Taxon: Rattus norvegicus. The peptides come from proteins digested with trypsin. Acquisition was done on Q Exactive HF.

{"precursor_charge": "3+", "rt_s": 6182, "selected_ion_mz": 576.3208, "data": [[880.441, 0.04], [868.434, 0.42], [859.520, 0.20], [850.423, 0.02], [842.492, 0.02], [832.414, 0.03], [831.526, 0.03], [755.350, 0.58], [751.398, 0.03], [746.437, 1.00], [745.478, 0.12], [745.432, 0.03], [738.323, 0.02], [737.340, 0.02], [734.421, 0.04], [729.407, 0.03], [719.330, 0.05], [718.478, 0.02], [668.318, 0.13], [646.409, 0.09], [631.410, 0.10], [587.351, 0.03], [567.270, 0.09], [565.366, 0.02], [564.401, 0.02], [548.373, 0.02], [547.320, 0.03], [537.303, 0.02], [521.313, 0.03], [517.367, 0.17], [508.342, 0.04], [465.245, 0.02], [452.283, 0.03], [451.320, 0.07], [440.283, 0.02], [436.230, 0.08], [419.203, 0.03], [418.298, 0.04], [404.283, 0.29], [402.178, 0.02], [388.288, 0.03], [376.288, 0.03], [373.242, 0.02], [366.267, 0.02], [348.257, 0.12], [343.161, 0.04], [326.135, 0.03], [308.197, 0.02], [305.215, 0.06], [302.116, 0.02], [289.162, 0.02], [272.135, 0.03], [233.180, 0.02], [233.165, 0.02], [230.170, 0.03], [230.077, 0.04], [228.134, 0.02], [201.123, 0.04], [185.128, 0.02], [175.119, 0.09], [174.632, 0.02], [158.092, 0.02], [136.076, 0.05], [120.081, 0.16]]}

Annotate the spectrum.
y1 +R at 175.119 | y2 +N at 289.162 | y3 +F at 436.230 | y4 +M at 567.270 | y5 +T at 668.318 | y6 +S at 755.350 | y7 +I at 868.434 | b1 +[TMTpro]-V at 404.283 | b2 +L at 517.367 | b3 +N at 631.410 | b4 +D at 746.437 | b5 +I at 859.520 | y1-NH3 at 158.092 | y2-NH3 at 272.135 | y3-NH3 at 419.203 | y6-H2O at 737.340 | y6-NH3 at 738.323 | y7-H2O at 850.423 | b4-NH3 at 729.407 | b5-NH3 at 842.492 | a1 at 376.288 | a5 at 831.526 | internal IS at 201.123 | internal LN at 228.134 | internal ND at 230.077 | internal LND at 343.161 | imm F at 120.081 | intact tag at 305.215

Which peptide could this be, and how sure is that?
[TMTpro]-VLNDIISTMFNR
Assignment confidence: firm, 99%
Could also be: none found

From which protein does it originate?
Protein OSCP1 (Oscp1, Q4QQS3), residues 38 to 49 (not unique: other genes encoding it, 1).

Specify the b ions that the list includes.
b1, b2, b3, b4 and b5.

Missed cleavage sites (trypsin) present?
Missed cleavages: none.